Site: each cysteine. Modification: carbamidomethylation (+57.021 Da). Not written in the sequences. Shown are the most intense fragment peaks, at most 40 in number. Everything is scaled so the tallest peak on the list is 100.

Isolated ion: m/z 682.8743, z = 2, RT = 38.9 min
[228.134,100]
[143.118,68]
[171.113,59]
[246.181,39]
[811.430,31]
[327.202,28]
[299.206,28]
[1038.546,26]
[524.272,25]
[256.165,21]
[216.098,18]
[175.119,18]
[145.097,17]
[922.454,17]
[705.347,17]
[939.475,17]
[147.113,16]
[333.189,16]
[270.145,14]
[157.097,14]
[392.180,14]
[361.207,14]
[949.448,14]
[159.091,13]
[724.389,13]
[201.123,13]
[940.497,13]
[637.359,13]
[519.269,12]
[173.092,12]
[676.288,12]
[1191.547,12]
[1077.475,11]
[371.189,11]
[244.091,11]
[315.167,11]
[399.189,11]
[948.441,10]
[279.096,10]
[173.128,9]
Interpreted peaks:
147.11	y(1)
246.18	y(2)
361.21	y(3)
524.27	y(4)
637.36	y(5)
724.39	y(6)
939.48	y(8)
1038.55	y(9)
171.11	b(2)
228.13	b(3)
327.20	b(4)
922.45	y(8)-NH3
143.12	a(2)
299.21	a(4)
157.10	VG internal
173.13	SI-CO internal
201.12	SI internal
216.10	QS internal
256.17	VGV internal
279.10	YD internal
315.17	VQS internal
392.18	IYD internal
Peptide: AVGVVQSSIYDVK
Posterior probability: 0.99
Runners-up: none
Mods: none; Calculated mass: 1363.7347 Da; Precursor mass error: -0.5 ppm; Matched intensity: 69%; Organism: Madurella mycetomatis; Termini: one end was not made by the enzyme; Order not shown by the fragments: A1-V2, Q6-S7

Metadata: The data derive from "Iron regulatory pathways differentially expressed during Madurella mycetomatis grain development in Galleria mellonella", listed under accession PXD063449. Sample origin: Madurella mycetomatis. Sample conditions: strain: MM55; material: mycelia; treatment: iron limitation; time: 7 days; medium: iron-deplete yeast nitrogen base with glucose and glutamine, pH 6.5; extract: SDS lysate, FASP tryptic digest. The enzyme used for digestion was trypsin. MS instrument: Q Exactive | fragmentation: HCD.